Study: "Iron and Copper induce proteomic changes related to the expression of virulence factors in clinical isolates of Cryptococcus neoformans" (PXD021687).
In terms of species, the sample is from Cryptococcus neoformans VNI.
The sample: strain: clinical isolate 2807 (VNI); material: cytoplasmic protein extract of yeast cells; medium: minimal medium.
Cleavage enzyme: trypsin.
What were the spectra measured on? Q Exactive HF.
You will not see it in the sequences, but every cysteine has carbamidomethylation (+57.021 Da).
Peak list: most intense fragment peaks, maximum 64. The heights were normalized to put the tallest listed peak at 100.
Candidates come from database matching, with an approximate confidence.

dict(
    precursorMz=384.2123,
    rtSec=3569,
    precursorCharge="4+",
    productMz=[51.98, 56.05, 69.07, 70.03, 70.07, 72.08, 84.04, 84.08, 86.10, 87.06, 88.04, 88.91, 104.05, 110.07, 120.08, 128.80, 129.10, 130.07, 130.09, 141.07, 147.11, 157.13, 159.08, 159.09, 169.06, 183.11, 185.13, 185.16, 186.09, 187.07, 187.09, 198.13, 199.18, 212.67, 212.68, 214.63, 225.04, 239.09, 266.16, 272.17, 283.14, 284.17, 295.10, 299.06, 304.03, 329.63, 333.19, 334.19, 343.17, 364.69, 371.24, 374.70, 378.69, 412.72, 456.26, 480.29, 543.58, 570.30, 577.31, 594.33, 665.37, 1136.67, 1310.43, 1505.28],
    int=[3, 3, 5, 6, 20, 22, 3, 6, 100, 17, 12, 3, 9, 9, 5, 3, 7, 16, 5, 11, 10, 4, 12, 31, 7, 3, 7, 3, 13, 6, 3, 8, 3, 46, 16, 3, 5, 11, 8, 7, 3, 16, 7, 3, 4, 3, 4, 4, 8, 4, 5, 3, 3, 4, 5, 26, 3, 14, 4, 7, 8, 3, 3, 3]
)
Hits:
  DARINWIANPVHK | firm, 99%
Formula: C69H108N22O18 | Calculated mass: 1532.8212 Da | Precursor error: -0.7 ppm | Share of listed intensity explained: 65% | Bond coverage: 10 of 12 | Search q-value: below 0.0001 | Precursor neutral mass: 1532.820 Da
Assigned peaks:
- 147.11: y1
- 284.17: y2
- 480.29: y4
- 594.33: y5
- 665.37: y6
- 333.19: y6^2+
- 187.07: b2
- 343.17: b3
- 456.26: b4
- 570.30: b5
- 378.69: b6^2+
- 129.10: y1-18
- 130.09: y1-17
- 266.16: y2-18
- 577.31: y5-17
- 169.06: b2-18
- 88.04: a1
- 159.08: a2
- 157.13: IA-28 internal
- 185.13: IA internal
- 186.09: AN internal
- 283.14: ANP internal
- 334.19: PVH internal
- 70.07: immonium P
- 72.08: immonium V
- 84.08: immonium K-17
- 86.10: immonium L/I
- 87.06: immonium N
- 110.07: immonium H
- 159.09: immonium W